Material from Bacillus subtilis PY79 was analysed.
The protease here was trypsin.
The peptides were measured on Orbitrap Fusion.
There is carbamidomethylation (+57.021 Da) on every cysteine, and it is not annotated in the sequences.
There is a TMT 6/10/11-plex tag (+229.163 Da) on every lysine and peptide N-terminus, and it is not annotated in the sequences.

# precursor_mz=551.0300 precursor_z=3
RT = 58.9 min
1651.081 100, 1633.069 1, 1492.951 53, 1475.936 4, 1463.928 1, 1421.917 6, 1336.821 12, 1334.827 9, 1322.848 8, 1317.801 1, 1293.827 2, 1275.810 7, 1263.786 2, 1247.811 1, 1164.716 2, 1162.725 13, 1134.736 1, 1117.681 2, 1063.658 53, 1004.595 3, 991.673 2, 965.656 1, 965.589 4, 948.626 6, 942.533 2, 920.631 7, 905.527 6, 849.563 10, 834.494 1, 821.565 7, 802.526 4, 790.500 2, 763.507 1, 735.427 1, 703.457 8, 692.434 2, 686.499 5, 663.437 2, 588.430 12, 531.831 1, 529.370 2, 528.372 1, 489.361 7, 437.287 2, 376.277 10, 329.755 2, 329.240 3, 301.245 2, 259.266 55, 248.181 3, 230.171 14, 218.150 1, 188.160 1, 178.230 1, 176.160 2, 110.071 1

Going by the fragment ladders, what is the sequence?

Neutral precursor mass: 1650.068 Da, from m/z 551.0300 at charge 3+.

y ions, from the C-terminus, starting at water plus a proton (19.018):
y1 376.277: +357.259 = K(+229.16)
y2 489.361: +113.084 = L/I
y3 588.430: +99.069 = V
y4 703.457: +115.027 = D
y5 802.526: +99.069 = V
y6 965.589: +163.063 = Y
y7 1322.848: +357.259 = K(+229.16)
Intact peptide (MH+) less the final y ion: 328.23 = V with the terminal +229.16

b ions, from the N-terminus, starting at a proton (1.007):
b1 329.240: +328.233 = V with the terminal +229.16
b2 686.499: +357.259 = K(+229.16)
b3 849.563: +163.064 = Y
b4 948.626: +99.063 = V
b5 1063.658: +115.032 = D
b6 1162.725: +99.067 = V
b7 1275.810: +113.085 = L/I
MH+ minus water minus the last b ion: 357.25 = K(+229.16)

The spectrum matches VKYVDVIK, whose calculated mass is 1650.069 Da. These steps cannot tell L from I.

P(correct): 0.99
Annotation: {"intact tag": 230.171, "a1+": 301.245, "b1+": 329.240, "y1+": 376.277, "y2+": 489.361, "y3+": 588.430, "b2+": 686.499, "y4+": 703.457, "int. KYVD": 735.427, "y5+": 802.526, "a3+": 821.565, "b3+": 849.563, "a4+": 920.631, "b4+": 948.626, "y6+": 965.589, "b5+": 1063.658, "a6+": 1134.736, "b6+": 1162.725, "a7+": 1247.811, "b7+": 1275.810, "y7+": 1322.848, "prec+": 1651.081}